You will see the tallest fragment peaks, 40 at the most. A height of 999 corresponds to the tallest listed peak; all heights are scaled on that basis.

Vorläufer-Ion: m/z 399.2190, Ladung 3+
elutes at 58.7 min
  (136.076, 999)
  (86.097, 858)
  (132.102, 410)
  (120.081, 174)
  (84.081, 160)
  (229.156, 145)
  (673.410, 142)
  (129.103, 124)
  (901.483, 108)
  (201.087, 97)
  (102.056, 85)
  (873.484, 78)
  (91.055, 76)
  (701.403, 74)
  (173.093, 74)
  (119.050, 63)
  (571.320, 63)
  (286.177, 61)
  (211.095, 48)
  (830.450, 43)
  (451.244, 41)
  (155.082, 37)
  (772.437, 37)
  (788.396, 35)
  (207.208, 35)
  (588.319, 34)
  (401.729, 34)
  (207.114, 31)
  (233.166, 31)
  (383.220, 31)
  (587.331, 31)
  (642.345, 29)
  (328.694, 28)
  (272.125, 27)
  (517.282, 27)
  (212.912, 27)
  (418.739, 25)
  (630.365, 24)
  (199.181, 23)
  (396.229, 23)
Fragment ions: 132.10 [y1 +L], 517.28 [b4], 630.37 [b5 +I], 701.40 [b6 +A], 830.45 [b7 +E], 901.48 [b8 +A], 451.24 [b8^2+], 673.41 [a6], 873.48 [a8], 173.09 [int AE-CO], 201.09 [int AE], 272.13 [int AEA], 84.08 [imm K-NH3], 86.10 [imm L/I], 102.06 [imm E], 136.08 [imm Y]
Possible sequences: {"KMKEIAEAYL": "very strong"}
Modifications: none | Theoretical neutral mass: 1194.6318 Da | Explained intensity: 72% | Cleavages seen: 6 of 9 | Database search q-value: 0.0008 | Neutral mass: 1194.635 Da

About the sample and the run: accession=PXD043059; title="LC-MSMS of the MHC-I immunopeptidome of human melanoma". Species of origin: Homo sapiens. Conditions of this sample: extract: MHC class I immunoprecipitated peptides. Data were acquired on peptides that had not been treated with a protease. These spectra were measured on orbitrap.